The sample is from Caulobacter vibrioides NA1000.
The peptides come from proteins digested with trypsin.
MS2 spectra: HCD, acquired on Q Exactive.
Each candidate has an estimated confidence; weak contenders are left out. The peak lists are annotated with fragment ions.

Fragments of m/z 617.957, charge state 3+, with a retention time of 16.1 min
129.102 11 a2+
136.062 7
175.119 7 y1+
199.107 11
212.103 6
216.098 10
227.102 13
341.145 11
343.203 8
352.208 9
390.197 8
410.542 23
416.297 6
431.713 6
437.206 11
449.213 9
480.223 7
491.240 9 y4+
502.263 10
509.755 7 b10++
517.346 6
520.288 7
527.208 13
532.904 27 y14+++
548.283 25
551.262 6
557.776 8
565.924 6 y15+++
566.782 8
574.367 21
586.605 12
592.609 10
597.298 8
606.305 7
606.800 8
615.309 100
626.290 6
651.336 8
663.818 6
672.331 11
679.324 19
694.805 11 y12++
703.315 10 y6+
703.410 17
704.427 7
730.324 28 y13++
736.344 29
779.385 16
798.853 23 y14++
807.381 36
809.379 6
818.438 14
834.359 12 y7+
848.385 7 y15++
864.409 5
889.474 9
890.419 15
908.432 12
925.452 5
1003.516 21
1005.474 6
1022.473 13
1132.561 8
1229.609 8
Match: GVVHAGREPDMPDNMAR [99%]
Mods: none
Formula: C75H122N26O25S2
Intensity explained: 19%
Bonds covered: 8 of 16
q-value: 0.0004
Protein's organism: Caulobacter vibrioides
Observed mass: 1850.849 Da